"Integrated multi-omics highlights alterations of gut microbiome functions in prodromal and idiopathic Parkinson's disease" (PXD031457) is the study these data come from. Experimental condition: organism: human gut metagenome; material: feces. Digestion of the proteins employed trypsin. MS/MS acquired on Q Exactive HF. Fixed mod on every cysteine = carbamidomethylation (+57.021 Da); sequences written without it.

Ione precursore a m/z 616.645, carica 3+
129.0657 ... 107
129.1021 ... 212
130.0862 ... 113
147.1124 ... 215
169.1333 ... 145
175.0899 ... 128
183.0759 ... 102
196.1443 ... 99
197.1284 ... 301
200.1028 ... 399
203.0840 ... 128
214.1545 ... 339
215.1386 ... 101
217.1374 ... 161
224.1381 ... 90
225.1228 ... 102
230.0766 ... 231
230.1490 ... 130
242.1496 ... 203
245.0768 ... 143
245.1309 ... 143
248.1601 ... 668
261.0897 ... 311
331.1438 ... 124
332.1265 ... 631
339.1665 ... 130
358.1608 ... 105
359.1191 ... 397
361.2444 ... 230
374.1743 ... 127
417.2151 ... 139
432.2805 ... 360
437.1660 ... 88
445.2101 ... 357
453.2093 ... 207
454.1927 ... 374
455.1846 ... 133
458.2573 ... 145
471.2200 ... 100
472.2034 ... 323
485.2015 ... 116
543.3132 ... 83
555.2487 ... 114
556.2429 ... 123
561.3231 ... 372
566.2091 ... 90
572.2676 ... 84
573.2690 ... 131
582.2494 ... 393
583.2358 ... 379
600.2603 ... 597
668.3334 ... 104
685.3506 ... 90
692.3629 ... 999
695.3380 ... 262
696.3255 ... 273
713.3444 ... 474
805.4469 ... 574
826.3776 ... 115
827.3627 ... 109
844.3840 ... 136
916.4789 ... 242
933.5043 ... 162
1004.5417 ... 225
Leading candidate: QINDEIMAQIMEAITK
Probability: 99%
PTMs: none
Elemental formula: C78H134N20O27S2
Calculated mass: 1846.9169 Da
Share of listed intensity explained: 87%
Bond coverage: 13 of 15
Stretches of unproven order: Q1-I2, N3-D4
Marked peaks: 147.1124 y1, 248.1601 y2, 361.2444 y3, 432.2805 y4, 561.3231 y5, 692.3629 y6, 805.4469 y7, 933.5043 y8, 1004.5417 y9, 242.1496 b2, 471.2200 b4, 600.2603 b5, 713.3444 b6, 844.3840 b7, 129.1021 y1-H2O, 130.0862 y1-NH3, 230.1490 y2-H2O, 543.3132 y5-H2O, 916.4789 y8-NH3, 224.1381 b2-H2O, 225.1228 b2-NH3, 339.1665 b3-NH3, 453.2093 b4-H2O, 454.1927 b4-NH3, 582.2494 b5-H2O, 583.2358 b5-NH3, 695.3380 b6-H2O, 826.3776 b7-H2O, 827.3627 b7-NH3, 214.1545 a2, 572.2676 a5, 685.3506 a6, 175.0899 int MA-CO, 197.1284 int IT-H2O, 200.1028 int AQ, 203.0840 int MA, 215.1386 int IT, 217.1374 int IM-CO, 230.0766 int ND, 245.0768 int DE, 245.1309 int IM, 261.0897 int ME, 331.1438 int MAQ, 332.1265 int MEA, 358.1608 int DEI, 359.1191 int NDE, 374.1743 int EIM, 445.2101 int EIMA, 472.2034 int INDE